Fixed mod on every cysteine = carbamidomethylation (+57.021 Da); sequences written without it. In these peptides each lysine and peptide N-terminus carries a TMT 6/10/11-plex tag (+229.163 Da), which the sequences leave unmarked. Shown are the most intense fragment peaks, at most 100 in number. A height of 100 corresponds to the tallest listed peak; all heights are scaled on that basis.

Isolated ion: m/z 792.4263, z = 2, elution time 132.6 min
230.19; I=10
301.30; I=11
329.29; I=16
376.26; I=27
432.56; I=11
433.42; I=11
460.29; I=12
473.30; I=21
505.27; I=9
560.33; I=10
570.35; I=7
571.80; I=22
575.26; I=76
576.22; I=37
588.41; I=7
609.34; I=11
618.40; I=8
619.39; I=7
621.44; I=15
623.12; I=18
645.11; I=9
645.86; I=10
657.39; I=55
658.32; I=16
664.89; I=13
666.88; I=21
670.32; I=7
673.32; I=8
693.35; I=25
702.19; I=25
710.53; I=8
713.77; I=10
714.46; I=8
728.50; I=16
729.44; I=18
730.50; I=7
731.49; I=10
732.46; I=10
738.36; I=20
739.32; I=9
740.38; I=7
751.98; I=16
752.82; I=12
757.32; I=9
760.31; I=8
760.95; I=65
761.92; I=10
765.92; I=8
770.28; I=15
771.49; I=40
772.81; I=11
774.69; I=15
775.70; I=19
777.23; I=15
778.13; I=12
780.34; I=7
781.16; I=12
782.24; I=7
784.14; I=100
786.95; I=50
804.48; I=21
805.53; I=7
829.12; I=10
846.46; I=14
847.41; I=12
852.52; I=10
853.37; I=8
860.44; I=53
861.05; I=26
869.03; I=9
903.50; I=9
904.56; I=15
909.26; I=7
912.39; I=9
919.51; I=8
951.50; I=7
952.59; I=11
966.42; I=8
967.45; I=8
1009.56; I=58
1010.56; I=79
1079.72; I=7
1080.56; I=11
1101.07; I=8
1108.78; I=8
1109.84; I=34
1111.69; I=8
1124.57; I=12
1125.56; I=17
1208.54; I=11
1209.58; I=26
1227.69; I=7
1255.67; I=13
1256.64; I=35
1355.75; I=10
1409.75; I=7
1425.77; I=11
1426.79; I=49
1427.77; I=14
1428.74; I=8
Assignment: VMDYNNLEK (confidence 0.99)
Modifications: only the fixed ones
Formula: C64[13C]8H116N14[15N]2O21S
Mass error: -3.2 ppm
Explained intensity: 21%
Backbone bonds with an ion: 8 of 8
Protein's organism: Rattus norvegicus
Neutral mass: 1582.838 Da
Peptide ends: one end was not made by the enzyme
Order not shown by the fragments: none
Ion assignments: 376.26 y1, 505.27 y2, 618.40 y3, 846.46 y5, 1009.56 y6, 1124.57 y7, 1255.67 y8, 329.29 b1, 460.29 b2, 575.26 b3, 738.36 b4, 852.52 b5, 966.42 b6, 1079.72 b7, 1208.54 b8, 714.46 y4-18, 301.30 a1, 576.22 b3 isotope, 739.32 b4 isotope

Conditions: The origin of the sample is Rattus norvegicus. The protease used was trypsin. Mass spectrometer Orbitrap Fusion Lumos, fragmentation CID. The fragment scans are low resolution (about ±0.5 m/z).